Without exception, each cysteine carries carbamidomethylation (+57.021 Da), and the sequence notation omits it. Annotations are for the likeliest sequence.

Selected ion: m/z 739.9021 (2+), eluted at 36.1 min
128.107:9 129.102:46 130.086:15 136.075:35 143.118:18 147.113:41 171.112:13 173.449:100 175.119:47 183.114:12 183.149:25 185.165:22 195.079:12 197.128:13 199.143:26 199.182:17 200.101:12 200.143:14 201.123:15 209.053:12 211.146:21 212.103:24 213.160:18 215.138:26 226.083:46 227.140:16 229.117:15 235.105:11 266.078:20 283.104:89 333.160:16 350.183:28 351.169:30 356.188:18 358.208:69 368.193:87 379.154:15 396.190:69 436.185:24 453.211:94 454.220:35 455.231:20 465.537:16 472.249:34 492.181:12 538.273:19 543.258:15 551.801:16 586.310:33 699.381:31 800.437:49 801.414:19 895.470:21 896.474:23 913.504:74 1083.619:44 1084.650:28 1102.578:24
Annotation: 129.10 y1-H2O; 130.09 y1-NH3; 143.12 internal GI-CO; 147.11 y1; 171.11 internal GI; 197.13 internal LT-H2O; 209.05 b2-NH3; 212.10 internal NP; 215.14 internal LT; 226.08 b2; 266.08 b3-NH3; 283.10 b3; 358.21 y3; 368.19 a4; 396.19 b4; 436.19 b5-NH3; 453.21 b5; 455.23 y4-NH3; 472.25 y4; 699.38 y6; 800.44 y7; 896.47 y8-NH3; 913.50 y8; 1083.62 y10
ID: (pyro)-QNGIGILTLNNPNK, probability 99%
Formula: C64H107N19O21
Monoisotopic mass: 1477.7889 Da
Precursor mass error: +0.5 ppm
Share of listed intensity explained: 56%
Bond coverage: 10 of 13
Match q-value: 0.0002
From protein: Ethylmalonyl-CoA decarboxylase (Echdc1, Q9D9V3)
Location: 76-89

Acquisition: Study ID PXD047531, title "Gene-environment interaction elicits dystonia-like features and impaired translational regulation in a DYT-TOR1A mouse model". Sample from Mus musculus. Sample conditions: material: cerebral cortex; treatment: naive (no nerve injury); fraction: 5. Enzyme: trypsin. Measured on Orbitrap Fusion (HCD).